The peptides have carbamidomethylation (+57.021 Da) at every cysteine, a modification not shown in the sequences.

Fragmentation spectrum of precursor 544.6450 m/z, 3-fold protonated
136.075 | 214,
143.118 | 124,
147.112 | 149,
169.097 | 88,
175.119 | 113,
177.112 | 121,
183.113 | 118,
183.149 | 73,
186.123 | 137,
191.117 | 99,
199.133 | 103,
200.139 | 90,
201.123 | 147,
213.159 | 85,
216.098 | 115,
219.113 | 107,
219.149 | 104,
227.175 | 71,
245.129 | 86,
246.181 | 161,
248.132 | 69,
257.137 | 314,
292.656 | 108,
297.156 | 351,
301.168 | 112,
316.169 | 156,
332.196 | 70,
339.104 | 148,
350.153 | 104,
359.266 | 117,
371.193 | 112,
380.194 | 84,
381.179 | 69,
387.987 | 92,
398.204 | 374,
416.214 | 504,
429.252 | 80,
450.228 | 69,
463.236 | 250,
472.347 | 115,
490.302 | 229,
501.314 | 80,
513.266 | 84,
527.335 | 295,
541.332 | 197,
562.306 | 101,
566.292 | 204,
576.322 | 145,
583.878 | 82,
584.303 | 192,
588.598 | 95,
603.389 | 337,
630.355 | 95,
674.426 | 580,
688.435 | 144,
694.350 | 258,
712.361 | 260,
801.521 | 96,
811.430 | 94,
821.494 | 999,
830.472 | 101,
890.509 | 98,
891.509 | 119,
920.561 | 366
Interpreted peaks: 147.112 = y1; 169.097 = int(PA); 183.113 = int(SL-H2O); 191.117 = int(FA-CO); 201.123 = int(SL); 213.159 = int(IV); 216.098 = b2; 219.113 = int(FA); 227.175 = int(LI); 245.129 = int(ML); 246.181 = y2; 297.156 = int(PAQ); 316.169 = int(AML); 350.153 = int(FAM); 359.266 = y3; 398.204 = b4-H2O; 416.214 = b4; 429.252 = int(AMLI); 463.236 = int(FAML); 472.347 = y4; 513.266 = b5; 566.292 = b6-H2O; 584.303 = b6; 603.389 = y5; 674.426 = y6; 694.350 = b7-H2O; 712.361 = b7; 811.430 = b8; 821.494 = y7; 920.561 = y8
What it could be: {"QSSLPAQVFAMLIVK": 0.99}
Bond coverage: 12 of 14; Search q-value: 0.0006; Source protein: LD34461p (Tom20, Q95RF6); Location: 112-126; Species: Drosophila melanogaster; Measured neutral mass: 1630.913 Da; Residues the ladder does not order: Q1-S2, S3-L4

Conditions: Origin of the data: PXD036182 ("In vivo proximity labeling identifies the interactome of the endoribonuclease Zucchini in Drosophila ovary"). Source organism: Drosophila melanogaster. Conditions of this sample: material: ovary; genotype: transgenic Zucchini-TurboID; treatment: bait: Zucchini-TurboID; extract: streptavidin-enriched biotinylated peptides. Protease used: trypsin. Fragmentation: HCD; instrument: Orbitrap Eclipse.